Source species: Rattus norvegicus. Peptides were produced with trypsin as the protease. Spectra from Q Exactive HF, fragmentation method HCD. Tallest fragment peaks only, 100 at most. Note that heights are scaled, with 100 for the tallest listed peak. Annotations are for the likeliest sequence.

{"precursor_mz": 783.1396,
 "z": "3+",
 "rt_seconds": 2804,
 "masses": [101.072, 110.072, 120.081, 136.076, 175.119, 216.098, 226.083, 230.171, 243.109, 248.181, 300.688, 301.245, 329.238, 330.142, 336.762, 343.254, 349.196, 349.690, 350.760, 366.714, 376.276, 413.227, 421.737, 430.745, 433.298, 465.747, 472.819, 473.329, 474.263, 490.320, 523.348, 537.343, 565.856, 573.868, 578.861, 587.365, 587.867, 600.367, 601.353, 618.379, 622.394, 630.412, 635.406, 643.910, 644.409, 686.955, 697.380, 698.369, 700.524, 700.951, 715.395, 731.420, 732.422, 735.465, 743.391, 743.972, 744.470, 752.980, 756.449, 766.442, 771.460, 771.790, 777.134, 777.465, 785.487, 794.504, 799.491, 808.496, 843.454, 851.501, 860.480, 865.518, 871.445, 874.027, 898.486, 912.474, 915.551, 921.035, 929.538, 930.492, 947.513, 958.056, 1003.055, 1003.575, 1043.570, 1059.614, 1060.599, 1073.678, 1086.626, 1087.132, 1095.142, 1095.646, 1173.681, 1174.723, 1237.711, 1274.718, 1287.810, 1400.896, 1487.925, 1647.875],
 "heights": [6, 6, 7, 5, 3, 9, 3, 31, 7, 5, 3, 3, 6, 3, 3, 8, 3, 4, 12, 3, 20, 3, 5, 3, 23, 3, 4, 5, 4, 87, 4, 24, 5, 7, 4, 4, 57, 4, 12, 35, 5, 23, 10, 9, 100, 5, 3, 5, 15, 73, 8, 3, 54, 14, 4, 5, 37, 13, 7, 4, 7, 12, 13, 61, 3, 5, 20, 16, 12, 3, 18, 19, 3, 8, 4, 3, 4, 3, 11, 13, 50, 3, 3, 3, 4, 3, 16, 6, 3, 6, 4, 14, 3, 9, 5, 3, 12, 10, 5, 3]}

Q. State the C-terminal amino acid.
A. K, that is, lysine.

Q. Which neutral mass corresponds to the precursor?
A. First m/z − 1.00728, then × 3: 2346.397 Da.

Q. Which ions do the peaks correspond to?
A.
y1 +K(tmt): 376.276
y2 +G: 433.298
y3 +G: 490.320
y4 +Q: 618.379
y5 +N: 732.422
y5++: 366.714
y6 +Q: 860.480
y6++: 430.745
y7 +S: 947.513
y7++: 474.263
y8 +L: 1060.599
y9 +L: 1173.681
y10 +T: 1274.718
b1 +(tmt)-L: 343.254
b2++ +K(tmt): 350.760
b4++ +PF: 472.819
b5 +E: 1073.678
b5++: 537.343
b6 +T: 1174.723
b6++: 587.867
b7 +L: 1287.810
b7++: 644.409
b8 +L: 1400.896
b8++: 700.951
b9 +S: 1487.925
b9++: 744.470
b10++ +Q: 808.496
b11++ +N: 865.518
b13++ +QG: 958.056
y4-H2O: 600.367
y4-NH3: 601.353
y5-NH3: 715.395
y6-NH3: 843.454
y7-NH3: 930.492
y7-NH3++: 465.747
y8-NH3: 1043.570
b6-H2O++: 578.861
b7-H2O++: 635.406
b9-H2O++: 735.465
b10-H2O++: 799.491
b12-NH3++: 921.035
parent-H2O+++: 777.134
parent-NH3+++: 777.465
internal SQ: 216.098
internal QN: 243.109
internal SQN: 330.142
Imm-Q: 101.072
Imm-F: 120.081
tag ion: 230.171

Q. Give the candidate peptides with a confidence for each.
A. {"(tmt)-LK(tmt)PFETLLSQNQGGK(tmt)": "near certain, 99%"}

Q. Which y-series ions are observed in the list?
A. y1, y2, y3, y4, y5, y6, y7, y8, y9 and y10.

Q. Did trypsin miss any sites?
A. No.

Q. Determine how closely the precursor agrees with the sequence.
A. m/z calculated: 783.1366. Resulting error: +3.8 ppm.